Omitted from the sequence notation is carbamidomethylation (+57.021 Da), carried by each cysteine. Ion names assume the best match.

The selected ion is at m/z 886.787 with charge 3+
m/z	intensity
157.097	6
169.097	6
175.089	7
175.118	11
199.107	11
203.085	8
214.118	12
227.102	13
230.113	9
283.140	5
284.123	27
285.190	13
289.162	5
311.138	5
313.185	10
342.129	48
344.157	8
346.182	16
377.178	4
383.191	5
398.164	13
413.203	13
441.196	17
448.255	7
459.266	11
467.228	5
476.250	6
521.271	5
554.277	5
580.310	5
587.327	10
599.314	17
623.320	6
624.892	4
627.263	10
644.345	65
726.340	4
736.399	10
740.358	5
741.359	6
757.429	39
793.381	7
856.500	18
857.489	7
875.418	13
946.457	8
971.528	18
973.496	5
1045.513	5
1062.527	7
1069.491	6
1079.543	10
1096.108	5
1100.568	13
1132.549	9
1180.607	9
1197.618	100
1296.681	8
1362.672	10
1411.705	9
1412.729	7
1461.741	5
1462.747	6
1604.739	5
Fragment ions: 175.118 (y1 +R) | 289.162 (y2 +N) | 346.182 (y3 +G) | 459.266 (y4 +L) | 587.327 (y5 +Q) | 644.345 (y6 +G) | 757.429 (y7 +L) | 856.500 (y8 +V) | 971.528 (y9 +D) | 1100.568 (y10 +E) | 1197.618 (y11 +P) | 599.314 (y11++) | 1296.681 (y12 +V) | 1411.705 (y13 +D) | 157.097 (b2 +GV) | 214.118 (b3 +G) | 313.185 (b4 +V) | 476.250 (b5 +Y) | 623.320 (b6 +F) | 736.399 (b7 +I) | 1079.543 (b10 +TQN) | 1362.672 (b13 +PAD) | 1461.741 (b14 +V) | 1062.527 (b10-NH3) | 285.190 (a4) | 448.255 (a5) | 169.097 (int. PA) | 199.107 (int. PE-CO) | 227.102 (int. PE) | 230.113 (int. TQ) | 283.140 (int. NPA) | 284.123 (int. PAD) | 311.138 (int. YF) | 342.129 (int. PED) | 344.157 (int. TQN) | 383.191 (int. PADV) | 398.164 (int. NPAD) | 441.196 (int. DVPE) | 467.228 (int. GVYF) | 554.277 (int. PEDVL) | 1462.747 (b14 isotope)
Candidate: GVGVYFITQNPADVPEDVLGQLGNR
Conf.: very high
Mods: none
Formula: C118H184N32O38
Monoisotopic mass: 2657.3449 Da
Explained intensity: 80%
Bond coverage: 20 of 24
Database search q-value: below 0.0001
Protein match: AAA+ ATPase domain-containing protein (SPO1934, Q5LS36)
Residues: 301-325
Order taken from the database: G1-V2, T8-N10, P11-A12
Probably mixed in: MAASAADVINLDLEDSVAPSDKDSAR (3+, m/z 887.76): 203.085 (b2) | 875.418 (y8) | 946.457 (y9) | 1132.549 (y11) | 1604.739 (y15)

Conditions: The study covers Alteromonas macleodii and Ruegeria pomeroyi DSS-3. The sample: strain: DSS-3; material: cells; medium: acetate. The proteins had been digested by trypsin. Spectrometer: Orbitrap Fusion.